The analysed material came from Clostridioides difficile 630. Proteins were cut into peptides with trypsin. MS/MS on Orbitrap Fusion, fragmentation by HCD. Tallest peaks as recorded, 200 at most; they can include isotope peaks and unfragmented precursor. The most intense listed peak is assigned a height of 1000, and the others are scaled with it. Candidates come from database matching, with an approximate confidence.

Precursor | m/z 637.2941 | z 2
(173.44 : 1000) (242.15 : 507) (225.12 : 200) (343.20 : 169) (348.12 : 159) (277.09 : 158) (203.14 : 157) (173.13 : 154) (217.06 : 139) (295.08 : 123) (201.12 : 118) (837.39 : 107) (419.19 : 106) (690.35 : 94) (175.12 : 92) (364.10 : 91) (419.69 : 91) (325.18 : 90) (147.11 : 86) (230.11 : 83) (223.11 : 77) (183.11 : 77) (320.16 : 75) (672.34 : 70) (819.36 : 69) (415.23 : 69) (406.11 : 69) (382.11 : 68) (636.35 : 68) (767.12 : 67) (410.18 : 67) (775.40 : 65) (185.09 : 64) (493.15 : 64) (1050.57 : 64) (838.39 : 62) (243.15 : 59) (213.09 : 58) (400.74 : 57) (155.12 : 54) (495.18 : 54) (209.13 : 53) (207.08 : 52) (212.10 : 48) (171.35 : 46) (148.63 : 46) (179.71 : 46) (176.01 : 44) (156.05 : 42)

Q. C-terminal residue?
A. Alanine, written A.

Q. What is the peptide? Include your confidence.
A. IQTFAEM[Oxidation]M[Oxidation]SLA (confidence 0.99)

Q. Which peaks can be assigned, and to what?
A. 203.14 y2, 225.12 b2-NH3, 242.15 b2, 243.15 b2 isotope, 320.16 internal TFA, 325.18 b3-H2O, 343.20 b3, 348.12 internal AEM[Oxidation], 364.10 internal M[Oxidation]M[Oxidation]S-H2O, 382.11 internal M[Oxidation]M[Oxidation]S, 419.19 y4-H2O, 690.35 b6, 819.36 b7-H2O

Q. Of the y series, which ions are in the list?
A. y2.